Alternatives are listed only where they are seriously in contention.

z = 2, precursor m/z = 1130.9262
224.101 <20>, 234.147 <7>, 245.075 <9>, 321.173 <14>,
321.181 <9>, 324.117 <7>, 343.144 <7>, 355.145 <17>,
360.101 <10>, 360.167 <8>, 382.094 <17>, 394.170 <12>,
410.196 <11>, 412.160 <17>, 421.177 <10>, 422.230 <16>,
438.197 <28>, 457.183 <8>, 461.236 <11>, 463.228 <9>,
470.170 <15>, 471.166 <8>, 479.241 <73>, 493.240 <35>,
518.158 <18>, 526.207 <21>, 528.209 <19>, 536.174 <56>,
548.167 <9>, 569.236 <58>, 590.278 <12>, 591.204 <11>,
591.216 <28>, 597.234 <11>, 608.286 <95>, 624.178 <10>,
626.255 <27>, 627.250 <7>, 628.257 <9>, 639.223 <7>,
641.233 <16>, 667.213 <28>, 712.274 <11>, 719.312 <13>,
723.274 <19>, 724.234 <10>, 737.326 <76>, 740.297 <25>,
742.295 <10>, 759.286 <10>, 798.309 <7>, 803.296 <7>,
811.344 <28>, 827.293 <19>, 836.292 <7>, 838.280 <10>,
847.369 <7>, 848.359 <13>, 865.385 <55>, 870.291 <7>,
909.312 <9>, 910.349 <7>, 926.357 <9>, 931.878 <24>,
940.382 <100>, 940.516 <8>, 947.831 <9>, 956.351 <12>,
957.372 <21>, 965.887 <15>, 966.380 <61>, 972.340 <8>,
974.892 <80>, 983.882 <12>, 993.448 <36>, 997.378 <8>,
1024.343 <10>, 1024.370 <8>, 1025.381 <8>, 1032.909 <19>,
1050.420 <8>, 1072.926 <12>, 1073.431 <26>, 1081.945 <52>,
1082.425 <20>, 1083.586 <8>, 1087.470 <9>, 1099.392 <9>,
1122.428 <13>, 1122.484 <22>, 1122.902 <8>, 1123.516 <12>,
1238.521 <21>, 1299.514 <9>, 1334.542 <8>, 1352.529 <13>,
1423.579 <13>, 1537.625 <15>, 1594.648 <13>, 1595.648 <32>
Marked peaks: 234.147 (y2) | 321.173 (y3) | 422.230 (y4) | 479.241 (y5) | 608.286 (y6) | 737.326 (y7) | 865.385 (y8) | 993.448 (y9) | 1122.484 (y10) | 1352.529 (y12) | 1423.579 (y13) | 1537.625 (y14) | 1594.648 (y15) | 940.382 (y18²⁺) | 382.094 (b3) | 536.174 (b5) | 667.213 (b6) | 724.234 (b7) | 838.280 (b8) | 909.312 (b9) | 1024.343 (b10) | 461.236 (y5-H2O) | 590.278 (y6-H2O) | 719.312 (y7-H2O) | 847.369 (y8-H2O) | 848.359 (y8-NH3) | 1334.542 (y12-H2O) | 931.878 (y18-NH3²⁺) | 974.892 (y19-H3PO4²⁺) | 438.197 (b5-H3PO4) | 518.158 (b5-H2O) | 569.236 (b6-H3PO4) | 626.255 (b7-H3PO4) | 740.297 (b8-H3PO4) | 811.344 (b9-H3PO4) | 926.357 (b10-H3PO4) | 639.223 (a6) | 1081.945 (parent-H3PO4²⁺) | 1122.428 (parent-NH3²⁺) | 245.075 (internal-DE) | 343.144 (internal-PGMG) | 360.101 (internal-DDE) | 457.183 (internal-PGMGN)
First choice: VDS(ph)PGMGNADDEQQEEGTSSK
Confidence: 0.99
Elemental formula: C84H134N25O44PS
Calculated monoisotopic mass: 2259.8475 Da
Mass error: -4.3 ppm
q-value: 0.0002
Source protein: General transcription factor 3C polypeptide 4 (GTF3C4, Q9UKN8)
Measured neutral mass: 2259.838 Da
Peptide ends: one end was not made by the enzyme

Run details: The biological material was derived from Homo sapiens. The peptides come from proteins digested with trypsin. MS used: autoflex.